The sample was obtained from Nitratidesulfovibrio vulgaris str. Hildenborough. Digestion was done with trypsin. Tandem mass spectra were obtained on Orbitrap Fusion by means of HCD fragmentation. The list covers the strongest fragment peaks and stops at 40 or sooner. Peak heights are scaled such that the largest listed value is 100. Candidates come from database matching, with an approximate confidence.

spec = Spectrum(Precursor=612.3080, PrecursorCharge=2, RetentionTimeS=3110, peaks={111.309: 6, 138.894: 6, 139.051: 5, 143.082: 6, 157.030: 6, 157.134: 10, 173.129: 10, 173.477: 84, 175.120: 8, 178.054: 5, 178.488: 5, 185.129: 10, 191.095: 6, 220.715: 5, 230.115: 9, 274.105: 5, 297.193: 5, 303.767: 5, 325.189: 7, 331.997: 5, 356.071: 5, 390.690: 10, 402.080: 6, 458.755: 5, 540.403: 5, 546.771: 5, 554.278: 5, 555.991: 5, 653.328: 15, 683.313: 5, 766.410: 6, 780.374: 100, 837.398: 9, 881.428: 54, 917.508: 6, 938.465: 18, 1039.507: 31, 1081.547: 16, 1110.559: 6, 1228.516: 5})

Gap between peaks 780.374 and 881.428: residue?
The gap amounts to 101.054; the matching residue is threonine (T) at residue mass 101.048.

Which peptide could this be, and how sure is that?
AASITPEFMTR (confidence 99%)

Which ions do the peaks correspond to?
780.37 → y6
881.43 → y7
1081.55 → y9
390.69 → y6++
230.12 → b3
175.12 → y1
325.19 → b4-H2O
143.08 → b2
554.28 → y4
Another precursor seems to contribute: LATGDLSYIDR (2+, m/z 612.32): b2 185.13, y5 653.33, y6 766.41, y8 938.47, y9 1039.51